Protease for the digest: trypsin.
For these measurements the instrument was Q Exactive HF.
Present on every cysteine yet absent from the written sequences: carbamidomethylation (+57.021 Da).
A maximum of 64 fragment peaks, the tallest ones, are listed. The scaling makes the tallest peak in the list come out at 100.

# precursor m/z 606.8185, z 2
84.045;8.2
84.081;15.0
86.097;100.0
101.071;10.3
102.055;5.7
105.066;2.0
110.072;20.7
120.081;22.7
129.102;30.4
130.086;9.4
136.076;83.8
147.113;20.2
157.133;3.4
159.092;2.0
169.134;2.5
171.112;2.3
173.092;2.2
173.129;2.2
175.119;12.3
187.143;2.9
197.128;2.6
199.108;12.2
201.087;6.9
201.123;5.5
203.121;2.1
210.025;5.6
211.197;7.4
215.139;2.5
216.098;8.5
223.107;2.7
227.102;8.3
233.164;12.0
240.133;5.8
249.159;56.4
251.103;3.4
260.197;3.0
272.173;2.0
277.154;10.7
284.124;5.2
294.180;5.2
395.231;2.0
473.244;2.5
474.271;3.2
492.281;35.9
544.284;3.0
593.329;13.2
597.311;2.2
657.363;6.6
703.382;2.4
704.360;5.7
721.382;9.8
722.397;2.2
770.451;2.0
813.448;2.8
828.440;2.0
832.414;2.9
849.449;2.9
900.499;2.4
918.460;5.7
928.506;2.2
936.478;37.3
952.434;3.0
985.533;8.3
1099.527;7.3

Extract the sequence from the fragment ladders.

Neutral precursor mass: 1211.622 Da, from m/z 606.8185 at charge 2+.

Stepping through the y ions from the C-terminus, beginning from water plus a proton (19.018):
y1 147.113: +128.095 = K
y2 294.180: +147.067 = F
y3 395.231: +101.051 = T
y4 492.281: +97.050 = P
y5 593.329: +101.048 = T
y6 721.382: +128.053 = Q
y7 849.449: +128.067 = Q
y8 936.478: +87.029 = S
Mass difference, last y ion to MH+: 276.15 = a gap that may be L/I + Y (this step gives no order)

So far the sequence reads [gap 276.15]SQQTPTFK, with masses in place of the unread parts.

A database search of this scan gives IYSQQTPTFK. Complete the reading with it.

276.15 = IY (calculated 276.147)
Calculated mass 1211.619 Da; observed 1211.622 Da.

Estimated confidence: 99%
Fragment matches: 84.045 is imm Q-NH3, 84.081 is imm K-NH3, 86.097 is imm L/I, 101.071 is imm Q, 120.081 is imm F, 129.102 is y1-H2O, 130.086 is y1-NH3, 136.076 is imm Y, 147.113 is y1, 171.112 is internal TP-CO, 199.108 is internal TP, 216.098 is internal SQ, 223.107 is internal YS-CO, 249.159 is a2, 251.103 is internal YS, 277.154 is b2, 294.180 is y2, 395.231 is y3, 474.271 is y4-H2O, 492.281 is y4, 593.329 is y5, 703.382 is y6-H2O, 704.360 is y6-NH3, 721.382 is y6, 832.414 is y7-NH3, 849.449 is y7, 918.460 is y8-H2O, 936.478 is y8